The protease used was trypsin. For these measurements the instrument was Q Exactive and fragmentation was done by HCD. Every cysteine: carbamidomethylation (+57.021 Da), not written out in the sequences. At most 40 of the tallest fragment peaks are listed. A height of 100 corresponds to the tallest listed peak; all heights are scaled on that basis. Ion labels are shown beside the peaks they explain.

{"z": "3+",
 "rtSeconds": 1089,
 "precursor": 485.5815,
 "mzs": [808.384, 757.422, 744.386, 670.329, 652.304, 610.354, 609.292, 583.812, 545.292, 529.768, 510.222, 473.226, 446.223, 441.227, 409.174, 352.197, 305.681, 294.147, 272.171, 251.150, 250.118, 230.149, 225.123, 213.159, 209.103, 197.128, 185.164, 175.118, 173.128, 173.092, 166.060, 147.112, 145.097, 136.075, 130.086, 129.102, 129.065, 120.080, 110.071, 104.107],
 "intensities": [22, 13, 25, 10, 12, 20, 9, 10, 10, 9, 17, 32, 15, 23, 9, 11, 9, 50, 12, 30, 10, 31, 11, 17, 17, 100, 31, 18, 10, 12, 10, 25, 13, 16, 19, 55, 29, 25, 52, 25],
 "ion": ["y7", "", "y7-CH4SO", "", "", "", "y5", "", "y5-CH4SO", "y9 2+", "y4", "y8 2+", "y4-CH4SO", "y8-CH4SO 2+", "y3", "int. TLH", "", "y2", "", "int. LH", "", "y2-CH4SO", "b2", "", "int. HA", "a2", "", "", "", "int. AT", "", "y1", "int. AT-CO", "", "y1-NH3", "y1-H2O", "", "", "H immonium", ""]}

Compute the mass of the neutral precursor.
By the relation M = (m/z − 1.00728) × 3, M is 1453.723 Da.

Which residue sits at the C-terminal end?
K = lysine.

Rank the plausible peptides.
[Gln->pyro-Glu]-QIATLHAQVTDM[Oxidation]K - confident

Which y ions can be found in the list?
y1, y2, y3, y4, y5, y7, y8 and y9.

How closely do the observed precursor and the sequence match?
That is an error of -0.6 ppm, since the calculated m/z is 485.5818.

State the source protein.
Myosin-9 (Myh9, Q8VDD5), residues 1358 to 1370.

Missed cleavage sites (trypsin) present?
None.